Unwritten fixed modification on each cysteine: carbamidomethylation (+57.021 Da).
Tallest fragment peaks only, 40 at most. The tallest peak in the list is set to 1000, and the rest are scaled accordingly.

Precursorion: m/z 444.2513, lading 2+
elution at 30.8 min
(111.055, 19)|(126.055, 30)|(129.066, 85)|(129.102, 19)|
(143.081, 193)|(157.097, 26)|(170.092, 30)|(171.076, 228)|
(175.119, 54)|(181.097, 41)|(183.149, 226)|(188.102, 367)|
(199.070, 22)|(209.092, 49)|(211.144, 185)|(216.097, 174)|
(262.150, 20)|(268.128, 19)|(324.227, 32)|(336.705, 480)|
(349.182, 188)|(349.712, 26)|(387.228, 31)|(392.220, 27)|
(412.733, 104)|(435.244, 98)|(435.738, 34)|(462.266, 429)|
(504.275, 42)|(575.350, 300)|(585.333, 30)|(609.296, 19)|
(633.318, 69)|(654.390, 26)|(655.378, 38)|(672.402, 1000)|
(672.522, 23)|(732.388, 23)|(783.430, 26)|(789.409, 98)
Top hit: NTPLISSR (confidence 99%)
Modified residues: none | Calculated monoisotopic mass: 886.4872 Da | Precursor error: +0.9 ppm | Share of listed intensity explained: 75% | Bond coverage: 7 of 7 | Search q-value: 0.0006 | Precursor neutral mass: 886.488 Da | Order taken from the database: none
Labelled peaks:
y1 175.119
y2 262.150
y3 349.182
y4 462.266
y5 575.350
y6 672.402
y6²⁺ 336.705
y7²⁺ 387.228
b2 216.097
y6-H2O 654.390
y6-NH3 655.378
b2-NH3 199.070
a2 188.102
precursor-H2O²⁺ 435.244
precursor-NH3²⁺ 435.738
int PL-CO 183.149
int PL 211.144
int PLI 324.227

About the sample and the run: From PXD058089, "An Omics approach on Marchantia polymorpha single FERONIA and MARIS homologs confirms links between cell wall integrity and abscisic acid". The sample derives from Marchantia polymorpha. Conditions of this sample: run type: fraction series; material: thallus with rhizoids; pooled conditions: Tak-1, Tak-2, Mpfer-1, Mpmri-1; extract: strong cation exchange fractionation; fraction: SCX fraction 5. Digestion enzyme: trypsin. Tandem mass spectra were obtained on Q Exactive Plus by means of HCD fragmentation.